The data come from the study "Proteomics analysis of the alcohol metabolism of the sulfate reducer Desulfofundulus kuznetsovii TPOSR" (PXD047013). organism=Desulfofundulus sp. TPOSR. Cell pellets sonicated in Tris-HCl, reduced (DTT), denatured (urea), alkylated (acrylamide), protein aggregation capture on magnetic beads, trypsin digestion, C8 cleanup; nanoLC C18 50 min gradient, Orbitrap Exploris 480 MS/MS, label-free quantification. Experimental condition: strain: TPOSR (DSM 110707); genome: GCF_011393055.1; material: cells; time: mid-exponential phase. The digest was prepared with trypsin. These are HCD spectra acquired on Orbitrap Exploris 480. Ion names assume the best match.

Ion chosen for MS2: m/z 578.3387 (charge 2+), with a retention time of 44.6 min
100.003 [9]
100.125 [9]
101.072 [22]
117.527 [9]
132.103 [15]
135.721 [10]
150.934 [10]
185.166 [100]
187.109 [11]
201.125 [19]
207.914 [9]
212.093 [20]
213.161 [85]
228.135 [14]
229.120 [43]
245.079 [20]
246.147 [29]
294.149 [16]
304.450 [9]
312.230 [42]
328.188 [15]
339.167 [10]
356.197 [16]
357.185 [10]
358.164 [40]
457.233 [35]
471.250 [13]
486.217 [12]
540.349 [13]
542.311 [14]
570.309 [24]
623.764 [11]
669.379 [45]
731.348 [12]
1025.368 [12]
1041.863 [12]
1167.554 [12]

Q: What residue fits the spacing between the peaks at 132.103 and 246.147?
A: The spacing of 114.044 matches asparagine (N), whose residue mass is 114.043.

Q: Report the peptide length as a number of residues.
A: 10 residues in total.

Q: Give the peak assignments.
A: 132.103 = y1, 246.147 = y2, 731.348 = y6, 213.161 = b2, 312.230 = b3, 540.349 = b5, 669.379 = b6, 228.135 = y2-H2O, 229.120 = y2-NH3, 356.197 = y3-H2O, 357.185 = y3-NH3, 185.166 = a2, 245.079 = DE internal, 328.188 = VLD internal, 358.164 = LDE internal, 457.233 = VLDE internal, 471.250 = LDEI internal, 101.072 = immonium Q

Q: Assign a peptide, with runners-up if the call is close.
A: VIVLDEIQNL
Probability: 0.99

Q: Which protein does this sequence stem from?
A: DNA helicase HerA, contains HAS-barrel and ATPase domains (SAMN02745219_03189, A0A1M6LMF1, Desulfofundulus thermosubterraneus), residues 264 to 273.

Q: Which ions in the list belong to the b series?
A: b2, b3, b5 and b6.

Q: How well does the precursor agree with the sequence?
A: Expected m/z 578.3346; deviation +7.1 ppm.